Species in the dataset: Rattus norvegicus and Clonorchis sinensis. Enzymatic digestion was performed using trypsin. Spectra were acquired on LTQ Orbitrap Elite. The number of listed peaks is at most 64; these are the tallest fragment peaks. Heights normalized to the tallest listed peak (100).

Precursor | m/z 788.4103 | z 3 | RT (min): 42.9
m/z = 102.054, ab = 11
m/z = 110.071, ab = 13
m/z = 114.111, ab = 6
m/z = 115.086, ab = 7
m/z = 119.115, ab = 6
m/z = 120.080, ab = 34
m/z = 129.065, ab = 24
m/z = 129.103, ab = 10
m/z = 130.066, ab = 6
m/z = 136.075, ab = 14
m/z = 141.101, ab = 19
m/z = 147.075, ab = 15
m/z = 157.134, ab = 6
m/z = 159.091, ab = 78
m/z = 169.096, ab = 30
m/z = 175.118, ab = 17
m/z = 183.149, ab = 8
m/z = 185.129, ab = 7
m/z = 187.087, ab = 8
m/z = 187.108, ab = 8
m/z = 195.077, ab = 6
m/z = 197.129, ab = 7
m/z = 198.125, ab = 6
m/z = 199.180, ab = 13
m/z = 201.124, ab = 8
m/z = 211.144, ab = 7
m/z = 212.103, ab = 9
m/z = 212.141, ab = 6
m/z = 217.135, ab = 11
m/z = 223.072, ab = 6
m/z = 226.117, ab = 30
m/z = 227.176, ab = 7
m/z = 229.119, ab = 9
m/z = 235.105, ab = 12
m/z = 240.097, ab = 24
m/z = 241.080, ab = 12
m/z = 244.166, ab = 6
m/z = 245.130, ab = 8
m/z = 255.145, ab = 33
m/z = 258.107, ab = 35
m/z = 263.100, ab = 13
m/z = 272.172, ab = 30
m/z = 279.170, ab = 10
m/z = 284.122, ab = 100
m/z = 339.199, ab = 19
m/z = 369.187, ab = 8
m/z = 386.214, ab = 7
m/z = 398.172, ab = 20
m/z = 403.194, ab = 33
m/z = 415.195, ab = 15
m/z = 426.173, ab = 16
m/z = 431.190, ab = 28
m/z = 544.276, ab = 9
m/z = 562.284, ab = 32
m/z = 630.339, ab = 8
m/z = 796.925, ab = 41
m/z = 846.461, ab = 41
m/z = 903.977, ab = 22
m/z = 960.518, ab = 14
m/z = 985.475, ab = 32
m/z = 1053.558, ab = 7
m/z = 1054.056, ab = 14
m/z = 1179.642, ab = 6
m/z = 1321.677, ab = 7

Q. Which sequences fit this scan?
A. EQWLDVPQLIRPEEMINPR (99%)

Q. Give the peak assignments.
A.
mz,ion
102.05,a1
159.09,immonium W
175.12,y1
197.13,internal-VP
199.18,internal-LI-CO
201.12,internal-LD-CO
212.10,internal-NP
217.14,internal-MI-CO
226.12,internal-PQ
227.18,internal-LI
229.12,internal-LD
240.10,b2-H2O
241.08,b2-NH3
245.13,internal-MI
255.15,y2-NH3
258.11,b2
272.17,y2
339.20,internal-PQL
369.19,y3-NH3
386.21,y3
415.20,internal-WLD
426.17,b3-H2O
562.28,y9-H2O(2+)
630.34,y5
796.93,y13(2+)
846.46,y14(2+)
903.98,y15(2+)
960.52,y16(2+)
985.48,y8
1053.56,y17(2+)
1054.06,y17(2+)+i

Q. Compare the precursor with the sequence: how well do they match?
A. Calculated m/z: 788.4107; error: -0.5 ppm.

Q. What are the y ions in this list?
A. y1, y2, y3, y5, y8, y13, y14, y15, y16 and y17.

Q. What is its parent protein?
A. Filamin (CLF_101494, G7Y5W0, Clonorchis sinensis), residues 229 to 247.

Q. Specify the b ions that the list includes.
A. b2.